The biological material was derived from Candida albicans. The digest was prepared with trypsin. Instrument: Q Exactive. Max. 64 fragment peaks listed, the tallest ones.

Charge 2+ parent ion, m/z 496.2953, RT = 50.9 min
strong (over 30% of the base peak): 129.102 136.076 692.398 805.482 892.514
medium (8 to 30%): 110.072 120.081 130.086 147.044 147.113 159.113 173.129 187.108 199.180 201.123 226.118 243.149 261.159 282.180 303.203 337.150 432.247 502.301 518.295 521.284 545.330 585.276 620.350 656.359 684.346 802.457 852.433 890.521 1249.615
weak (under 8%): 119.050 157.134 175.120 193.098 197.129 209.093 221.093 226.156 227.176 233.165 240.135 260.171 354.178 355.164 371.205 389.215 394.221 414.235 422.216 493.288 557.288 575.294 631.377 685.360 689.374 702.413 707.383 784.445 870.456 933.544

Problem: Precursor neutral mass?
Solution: Mass (neutral) 990.576 Da, computed as (m/z − 1.00728) × 2.

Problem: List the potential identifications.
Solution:
* VSIFLEGVK [99%]

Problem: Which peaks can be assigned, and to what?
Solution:
147.113 → y1
303.203 → y3
432.247 → y4
545.330 → y5
692.398 → y6
805.482 → y7
892.514 → y8
187.108 → b2
129.102 → y1-H2O
130.086 → y1-NH3
414.235 → y4-H2O
282.180 → b3-H2O
159.113 → a2
120.081 → imm. F

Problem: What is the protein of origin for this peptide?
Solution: tRNA wybutosine-synthesizing protein 3 (CAALFM_CR03160WA, Q59UF6), residues 59 to 67.